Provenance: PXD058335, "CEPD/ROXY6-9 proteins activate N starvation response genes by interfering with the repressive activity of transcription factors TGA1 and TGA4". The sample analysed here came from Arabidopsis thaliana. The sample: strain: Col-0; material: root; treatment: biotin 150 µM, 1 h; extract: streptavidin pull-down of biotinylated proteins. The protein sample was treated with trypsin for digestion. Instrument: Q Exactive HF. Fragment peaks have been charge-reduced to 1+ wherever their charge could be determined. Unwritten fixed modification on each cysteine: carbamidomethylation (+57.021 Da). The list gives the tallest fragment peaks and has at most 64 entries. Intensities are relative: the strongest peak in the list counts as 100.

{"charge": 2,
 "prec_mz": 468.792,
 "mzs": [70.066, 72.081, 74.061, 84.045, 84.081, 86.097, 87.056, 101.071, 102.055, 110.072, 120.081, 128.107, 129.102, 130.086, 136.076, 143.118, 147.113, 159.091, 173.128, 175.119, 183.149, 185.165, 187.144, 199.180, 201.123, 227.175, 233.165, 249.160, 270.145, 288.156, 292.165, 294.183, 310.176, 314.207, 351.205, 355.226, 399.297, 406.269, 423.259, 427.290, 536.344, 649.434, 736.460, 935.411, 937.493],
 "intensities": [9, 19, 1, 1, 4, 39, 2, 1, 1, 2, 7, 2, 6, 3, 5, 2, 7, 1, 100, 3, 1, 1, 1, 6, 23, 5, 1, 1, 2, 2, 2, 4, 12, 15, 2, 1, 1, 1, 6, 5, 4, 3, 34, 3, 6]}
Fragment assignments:
- 173.13: a_2
- 86.10: imm L/I
- 736.46: y_6
- 201.12: b_2
- 314.21: ISL internal
- 310.18: y_2
- 147.11: y_1
- 129.10: y_1-H2O
- 199.18: LL-CO internal
- 423.26: y_3
- 427.29: ISLL internal
- 136.08: imm Y
- 227.18: LL internal
- 536.34: y_4
- 84.08: imm K-NH3
- 130.09: y_1-NH3
- 649.43: y_5
- 288.16: b_3
- 292.17: y_2-H2O
- 270.15: b_3-H2O
Peptide: SISLLLYK
ID confidence: good
Runners-up: SISLLIYK [speculative]
These differ only by I and L, which have the same mass.
Chemical formula: C45H77N9O12
Monoisotopic mass: 935.5692 Da
Matched intensity: 78%
Bonds covered: 6 of 7
Measured neutral mass: 935.569 Da